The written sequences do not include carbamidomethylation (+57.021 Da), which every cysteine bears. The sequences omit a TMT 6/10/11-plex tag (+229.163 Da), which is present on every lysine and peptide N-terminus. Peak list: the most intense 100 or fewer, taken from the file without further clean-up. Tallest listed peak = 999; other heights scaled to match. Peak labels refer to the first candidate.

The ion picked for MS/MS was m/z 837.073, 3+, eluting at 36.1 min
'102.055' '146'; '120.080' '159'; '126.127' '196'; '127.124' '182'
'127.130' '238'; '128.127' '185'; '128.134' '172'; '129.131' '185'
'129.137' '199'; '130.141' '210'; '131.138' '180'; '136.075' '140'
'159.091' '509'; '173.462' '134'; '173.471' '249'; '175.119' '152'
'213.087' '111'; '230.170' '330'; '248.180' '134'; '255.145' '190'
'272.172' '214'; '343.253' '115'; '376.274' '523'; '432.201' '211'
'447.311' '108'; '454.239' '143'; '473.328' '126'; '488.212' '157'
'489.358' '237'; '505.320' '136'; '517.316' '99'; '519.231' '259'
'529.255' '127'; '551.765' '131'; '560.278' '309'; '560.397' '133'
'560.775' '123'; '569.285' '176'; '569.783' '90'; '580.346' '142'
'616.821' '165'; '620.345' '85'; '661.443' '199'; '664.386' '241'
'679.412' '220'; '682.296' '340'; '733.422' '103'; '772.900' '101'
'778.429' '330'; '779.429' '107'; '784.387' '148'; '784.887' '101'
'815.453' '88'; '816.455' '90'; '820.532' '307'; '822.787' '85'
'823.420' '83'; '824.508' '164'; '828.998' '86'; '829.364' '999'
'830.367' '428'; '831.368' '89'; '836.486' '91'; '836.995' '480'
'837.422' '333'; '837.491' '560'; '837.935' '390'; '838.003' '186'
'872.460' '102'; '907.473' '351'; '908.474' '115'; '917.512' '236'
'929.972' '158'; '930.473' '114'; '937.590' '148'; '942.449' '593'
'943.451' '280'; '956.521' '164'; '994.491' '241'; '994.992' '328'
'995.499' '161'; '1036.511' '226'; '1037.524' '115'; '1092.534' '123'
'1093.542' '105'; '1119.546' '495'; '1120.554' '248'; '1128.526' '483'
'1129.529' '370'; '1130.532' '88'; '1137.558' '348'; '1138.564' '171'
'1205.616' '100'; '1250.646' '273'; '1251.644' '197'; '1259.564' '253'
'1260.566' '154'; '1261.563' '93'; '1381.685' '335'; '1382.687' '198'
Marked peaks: 102.055 immonium E, 120.080 immonium F, 126.127 tag reporter, 127.124 tag reporter, 127.130 tag reporter, 128.127 tag reporter, 128.134 tag reporter, 129.131 tag reporter, 129.137 tag reporter, 130.141 tag reporter, 131.138 tag reporter, 136.075 immonium Y, 159.091 immonium W, 175.119 y1, 230.170 whole tag, 255.145 y2-17, 272.172 y2, 343.253 b1, 432.201 y3, 517.316 b3, 519.231 y4, 664.386 b4, 682.296 y5, 778.429 b5, 779.429 b5 isotope, 829.364 y6, 830.367 y6 isotope, 831.368 y6 2nd isotope, 907.473 b6, 908.474 b6 isotope, 942.449 y7, 943.451 y7 isotope, 1036.511 b7, 1119.546 b8-18, 1120.554 b8-18 isotope, 1128.526 y8, 1129.529 y8 isotope, 1130.532 y8 2nd isotope, 1137.558 b8, 1138.564 b8 isotope, 1250.646 b9, 1251.644 b9 isotope, 1259.564 y9, 1260.566 y9 isotope, 1261.563 y9 2nd isotope, 1381.685 b10, 1382.687 b10 isotope
Interpretation: ISSFNEETLMWIFYSCPR
Reliability: 99%
PTMs: only the fixed ones
Formula: C112[13C]4H170N25[15N]O32S2
Monoisotopic mass: 2508.2020 Da
Matched intensity: 56%
Bonds covered: 16 of 17
Species: Chaetomium thermophilum
Observed mass: 2508.197 Da

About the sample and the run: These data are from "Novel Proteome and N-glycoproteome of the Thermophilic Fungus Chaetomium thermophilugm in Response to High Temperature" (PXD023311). organism=Thermochaetoides thermophila. Sample details: strain: CGMCC 3.17990; material: mycelium; medium: CCM medium; time: 3 days growth; temperature: 30, 50 and 55 °C mixed in one TMT set; fraction: 3. Digestion: trypsin. MS/MS on Q Exactive Plus, fragmentation by HCD.